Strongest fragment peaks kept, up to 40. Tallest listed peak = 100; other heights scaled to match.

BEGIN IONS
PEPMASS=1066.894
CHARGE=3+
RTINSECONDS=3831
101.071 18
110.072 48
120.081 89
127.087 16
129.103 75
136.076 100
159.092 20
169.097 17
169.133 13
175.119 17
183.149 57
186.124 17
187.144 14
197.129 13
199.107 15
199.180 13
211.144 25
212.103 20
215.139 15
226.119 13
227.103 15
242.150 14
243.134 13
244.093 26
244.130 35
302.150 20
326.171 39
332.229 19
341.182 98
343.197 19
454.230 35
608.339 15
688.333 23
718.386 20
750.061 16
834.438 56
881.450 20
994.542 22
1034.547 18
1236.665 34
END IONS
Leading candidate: RGYEVLYLLEPIDQYAIQSLPEFEGKK
Probability: 0.90
Modified residues: none
Calculated mass: 3197.6649 Da
Share of listed intensity explained: 50%
Backbone bonds with an ion: 8 of 26
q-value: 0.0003
Precursor neutral mass: 3197.660 Da
Assignments: Imm-Y = 136.076; Imm-F = 120.081; y(1)-H2O = 129.103; y(7) = 834.438; internal PID = 326.171; internal PIDQ = 454.230; b(10) = 1236.665; internal PIDQYA = 688.333; b(8) = 994.542; b(7) = 881.450; b(6) = 718.386; y(3) = 332.229; Imm-Q = 101.071; y(9) = 1034.547; y(5) = 608.339

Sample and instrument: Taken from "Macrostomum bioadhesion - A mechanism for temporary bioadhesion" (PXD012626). Organism(s): Macrostomum lignano. Sample conditions: strain: DV1. The protease used was trypsin. Acquisition: HCD on Q Exactive.